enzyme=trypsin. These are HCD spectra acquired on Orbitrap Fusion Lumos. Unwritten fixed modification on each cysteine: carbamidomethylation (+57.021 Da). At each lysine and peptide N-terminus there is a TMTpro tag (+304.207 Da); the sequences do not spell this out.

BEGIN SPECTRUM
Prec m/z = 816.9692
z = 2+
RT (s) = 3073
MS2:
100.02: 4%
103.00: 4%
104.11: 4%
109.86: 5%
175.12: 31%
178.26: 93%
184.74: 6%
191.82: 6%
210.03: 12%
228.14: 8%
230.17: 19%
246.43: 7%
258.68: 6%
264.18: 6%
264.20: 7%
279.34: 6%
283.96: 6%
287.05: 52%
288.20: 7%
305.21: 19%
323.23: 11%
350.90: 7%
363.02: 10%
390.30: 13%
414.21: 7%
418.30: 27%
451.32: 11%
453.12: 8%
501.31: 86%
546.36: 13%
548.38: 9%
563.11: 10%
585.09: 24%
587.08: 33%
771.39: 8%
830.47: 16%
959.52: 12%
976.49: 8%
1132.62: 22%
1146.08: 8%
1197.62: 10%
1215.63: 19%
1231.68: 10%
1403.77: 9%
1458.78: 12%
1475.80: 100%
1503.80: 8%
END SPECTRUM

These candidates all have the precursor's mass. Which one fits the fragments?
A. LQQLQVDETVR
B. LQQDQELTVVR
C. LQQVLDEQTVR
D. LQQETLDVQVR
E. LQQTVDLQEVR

Select D (LQQETLDVQVR). The b and y ions that match come to 5 for A, 5 for B, 5 for C, 9 for D and 5 for E.

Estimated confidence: 99%
Peak annotations: y1 = 175.12; cleaved tag = 305.21; a1 = 390.30; b1 = 418.30; y4 = 501.31; b2 = 546.36; y7 = 830.47; y8 = 959.52; b7 = 1132.62; y10-H2O = 1197.62; y10 = 1215.63; b8 = 1231.68